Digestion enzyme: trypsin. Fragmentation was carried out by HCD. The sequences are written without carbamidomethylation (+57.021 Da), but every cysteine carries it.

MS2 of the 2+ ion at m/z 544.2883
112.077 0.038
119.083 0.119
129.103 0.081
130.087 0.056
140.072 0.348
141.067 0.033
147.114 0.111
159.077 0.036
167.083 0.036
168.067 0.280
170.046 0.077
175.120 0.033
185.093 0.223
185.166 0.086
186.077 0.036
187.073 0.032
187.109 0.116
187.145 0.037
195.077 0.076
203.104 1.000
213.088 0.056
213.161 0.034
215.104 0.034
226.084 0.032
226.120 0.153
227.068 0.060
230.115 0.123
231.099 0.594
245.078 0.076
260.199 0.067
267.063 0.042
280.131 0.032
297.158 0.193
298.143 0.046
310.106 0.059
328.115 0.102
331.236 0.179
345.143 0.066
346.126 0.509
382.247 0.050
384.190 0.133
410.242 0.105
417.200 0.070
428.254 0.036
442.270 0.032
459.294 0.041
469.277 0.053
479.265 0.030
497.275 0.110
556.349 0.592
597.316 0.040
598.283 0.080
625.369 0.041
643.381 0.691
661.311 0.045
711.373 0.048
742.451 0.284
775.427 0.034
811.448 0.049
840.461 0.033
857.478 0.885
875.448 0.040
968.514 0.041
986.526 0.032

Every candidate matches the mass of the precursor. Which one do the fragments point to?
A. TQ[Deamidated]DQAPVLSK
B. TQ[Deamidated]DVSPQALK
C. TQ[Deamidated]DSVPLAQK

Option: B; peptide: TQ[Deamidated]DVSPQALK. Matched ions (b and y): 6 for A, 11 for B and 8 for C.

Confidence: 0.99
Peak assignments: 147.114 [y1+]; 260.199 [y2+]; 331.236 [y3+]; 459.294 [y4+]; 556.349 [y5+]; 643.381 [y6+]; 742.451 [y7+]; 857.478 [y8+]; 986.526 [y9+]; 231.099 [b2+]; 346.126 [b3+]; 129.103 [y1-H2O+]; 130.087 [y1-NH3+]; 442.270 [y4-NH3+]; 625.369 [y6-H2O+]; 968.514 [y9-H2O+]; 213.088 [b2-H2O+]; 328.115 [b3-H2O+]; 203.104 [a2+]; 167.083 [internal-SP-H2O]; 185.093 [internal-SP]; 187.109 [internal-VS]; 215.104 [internal-DV]; 226.120 [internal-PQ]; 245.078 [internal-Q[Deamidated]D]; 297.158 [internal-PQA]; 384.190 [internal-SPQA]; 410.242 [internal-PQAL]